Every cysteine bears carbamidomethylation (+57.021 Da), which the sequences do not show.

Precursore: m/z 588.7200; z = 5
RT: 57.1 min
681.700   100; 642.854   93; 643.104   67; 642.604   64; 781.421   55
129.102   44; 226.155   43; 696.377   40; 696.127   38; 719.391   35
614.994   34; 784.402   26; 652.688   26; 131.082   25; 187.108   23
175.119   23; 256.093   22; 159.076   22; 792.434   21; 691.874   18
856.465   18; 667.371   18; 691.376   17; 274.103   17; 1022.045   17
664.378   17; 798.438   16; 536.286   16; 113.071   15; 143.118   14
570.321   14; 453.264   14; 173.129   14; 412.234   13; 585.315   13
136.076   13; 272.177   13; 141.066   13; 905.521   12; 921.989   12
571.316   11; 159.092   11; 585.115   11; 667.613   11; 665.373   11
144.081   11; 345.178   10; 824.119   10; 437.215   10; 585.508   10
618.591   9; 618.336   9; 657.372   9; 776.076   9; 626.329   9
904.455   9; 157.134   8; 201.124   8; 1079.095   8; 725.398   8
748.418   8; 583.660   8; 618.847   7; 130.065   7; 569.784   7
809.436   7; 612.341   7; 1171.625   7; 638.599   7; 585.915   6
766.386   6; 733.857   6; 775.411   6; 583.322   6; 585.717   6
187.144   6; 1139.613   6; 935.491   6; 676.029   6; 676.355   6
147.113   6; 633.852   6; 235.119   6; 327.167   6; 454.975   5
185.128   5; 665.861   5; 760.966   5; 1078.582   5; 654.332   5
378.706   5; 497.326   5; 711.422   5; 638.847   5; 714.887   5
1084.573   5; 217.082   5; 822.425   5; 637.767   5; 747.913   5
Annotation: y1 175.119, y3 437.215, y4 536.286, y5 664.378, y6 792.434, y7 905.521, y7²⁺ 453.264, y9²⁺ 570.321, y14²⁺ 856.465, y14³⁺ 571.316, y15²⁺ 921.989, y15³⁺ 614.994, y16³⁺ 652.688, y17²⁺ 1022.045, y17³⁺ 681.700, y18²⁺ 1078.582, y18³⁺ 719.391, y19²⁺ 1171.625, y19³⁺ 781.421, y20³⁺ 824.119, b2 159.076, b3 274.103, b7 784.402, y6-NH3 775.411, b2-H2O 141.066, b3-H2O 256.093, b7-H2O 766.386, a2 131.082, parent-H2O⁵⁺ 585.115, parent-NH3⁵⁺ 585.315, internal IS-CO 173.129, internal SV 187.108, internal IS 201.124, internal TD 217.082, internal PK 226.155, internal PH 235.119, internal PKW 412.234, imm. W 159.092
First choice: GTDVPKWISIMTERSVPHLQKVFDR
Assignment confidence: good, 90%
PTMs: none
Calculated mass: 2938.5487 Da
Share of listed intensity explained: 48%
Bond coverage: 16 of 24
Observed mass: 2938.564 Da
Stretches of unproven order: G1-T2, V4-P5, T12-V16, P17-H18, F23-D24

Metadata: The sample was taken from Homo sapiens. Digestion enzyme: trypsin. Fragmentation was carried out by HCD.